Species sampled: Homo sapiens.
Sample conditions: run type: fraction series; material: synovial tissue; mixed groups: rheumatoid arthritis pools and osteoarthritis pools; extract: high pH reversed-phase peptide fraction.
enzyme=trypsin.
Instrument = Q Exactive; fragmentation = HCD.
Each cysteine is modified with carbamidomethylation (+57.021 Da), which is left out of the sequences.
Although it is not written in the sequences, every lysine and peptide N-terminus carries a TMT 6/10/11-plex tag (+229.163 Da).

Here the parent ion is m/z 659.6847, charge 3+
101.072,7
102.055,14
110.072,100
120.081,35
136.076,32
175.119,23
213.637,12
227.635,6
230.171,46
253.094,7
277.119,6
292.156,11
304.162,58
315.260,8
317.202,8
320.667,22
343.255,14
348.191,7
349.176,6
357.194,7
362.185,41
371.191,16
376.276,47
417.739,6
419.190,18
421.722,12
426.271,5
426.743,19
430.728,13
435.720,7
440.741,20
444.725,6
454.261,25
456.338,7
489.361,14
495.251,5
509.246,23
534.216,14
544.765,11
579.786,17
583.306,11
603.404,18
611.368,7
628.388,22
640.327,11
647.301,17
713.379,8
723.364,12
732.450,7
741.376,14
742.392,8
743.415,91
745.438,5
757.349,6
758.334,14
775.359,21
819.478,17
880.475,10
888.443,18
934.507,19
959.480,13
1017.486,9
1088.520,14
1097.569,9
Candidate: LIGDDHYDSENIK [near certain, 99%]
Chemical formula: C81[13C]8H139N19[15N]2O29; Precursor mass error: +3.3 ppm; Matched intensity: 45%; Backbone bonds with an ion: 11 of 12; Source protein: Spectrin alpha chain, erythrocytic 1 (SPTA1, P02549); Protein positions: 542-554; Protein's organism: Homo sapiens; Observed mass: 1976.032 Da; Order not shown by the fragments: G3-D4
Peak labels:
376.276: y1
489.361: y2
603.404: y3
732.450: y4
819.478: y5
934.507: y6
1097.569: y7
343.255: b1
456.338: b2
628.388: b4
743.415: b5
880.475: b6
440.741: b6(2+)
579.786: b8(2+)
315.260: a1
102.055: immonium E
110.072: immonium H
136.076: immonium Y
230.171: tag ion